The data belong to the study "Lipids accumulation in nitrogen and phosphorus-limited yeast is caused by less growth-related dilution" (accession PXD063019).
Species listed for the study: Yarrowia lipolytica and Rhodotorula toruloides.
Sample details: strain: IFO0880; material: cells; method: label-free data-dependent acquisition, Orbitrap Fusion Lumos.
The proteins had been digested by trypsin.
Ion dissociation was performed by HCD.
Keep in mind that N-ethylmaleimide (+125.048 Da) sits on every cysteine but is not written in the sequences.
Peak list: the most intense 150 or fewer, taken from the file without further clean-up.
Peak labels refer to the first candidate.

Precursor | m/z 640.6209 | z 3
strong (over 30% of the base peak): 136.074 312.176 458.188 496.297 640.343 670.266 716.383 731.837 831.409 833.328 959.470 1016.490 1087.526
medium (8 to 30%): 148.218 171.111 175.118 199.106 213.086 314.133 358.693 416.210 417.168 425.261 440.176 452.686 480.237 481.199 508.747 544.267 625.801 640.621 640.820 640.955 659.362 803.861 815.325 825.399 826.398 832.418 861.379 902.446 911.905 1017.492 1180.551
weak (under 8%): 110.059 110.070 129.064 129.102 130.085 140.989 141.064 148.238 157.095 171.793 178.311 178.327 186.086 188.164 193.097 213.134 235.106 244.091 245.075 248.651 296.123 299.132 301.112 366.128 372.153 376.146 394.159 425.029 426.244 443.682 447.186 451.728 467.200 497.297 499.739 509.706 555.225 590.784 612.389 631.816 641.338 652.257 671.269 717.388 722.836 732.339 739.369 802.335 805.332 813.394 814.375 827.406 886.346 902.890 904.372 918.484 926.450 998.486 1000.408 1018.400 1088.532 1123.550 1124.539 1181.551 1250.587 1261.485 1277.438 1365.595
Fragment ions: 175.118 (y1), 312.176 (y2), 425.261 (y3), 213.134 (y3++), 496.297 (y4), 248.651 (y4++), 659.362 (y5), 716.383 (y6), 358.693 (y6++), 831.409 (y7), 416.210 (y7++), 902.446 (y8), 451.728 (y8++), 959.470 (y9), 480.237 (y9++), 1016.490 (y10), 508.747 (y10++), 1087.526 (y11), 544.267 (y11++), 1250.587 (y12), 625.801 (y12++), 731.837 (y14++), 803.861 (y16++), 861.379 (y17++), 911.905 (y18++), 199.106 (b2), 314.133 (b3), 458.188 (b5), 670.266 (b7), 833.328 (b8), 904.372 (b9), 1018.400 (b11), 1261.485 (b14), 813.394 (y7-H2O), 814.375 (y7-NH3), 998.486 (y10-H2O), 499.739 (y10-H2O++), 722.836 (y14-H2O++), 902.890 (y18-H2O++), 296.123 (b3-H2O), 440.176 (b5-H2O), 652.257 (b7-H2O), 815.325 (b8-H2O), 886.346 (b9-H2O), 1000.408 (b11-H2O), 171.111 (a2), 805.332 (a8), 640.621 (precursor+++), 129.064 (AG internal), 186.086 (AGG internal), 213.086 (PD internal), 235.106 (YA internal), 244.091 (GAD internal), 301.112 (GGAD internal), 376.146 (PDY internal), 447.186 (PDYA internal), 110.070 (imm. H), 136.074 (imm. Y), 497.297 (y4 M+1), 640.955 (precursor+++ M+1), 671.269 (b7 M+1), 717.388 (y6 M+1), 732.339 (y14++ M+1), 832.418 (y7 M+1), 1017.492 (y10 M+1), 1088.532 (y11 M+1)
Possible peptides:
1. PTDGSPDYAGGADGYAIHR: 99%
Mods: none | Chemical formula: C82H118N24O30 | Cleavages seen: 16 of 18 | Termini: one end was not made by the enzyme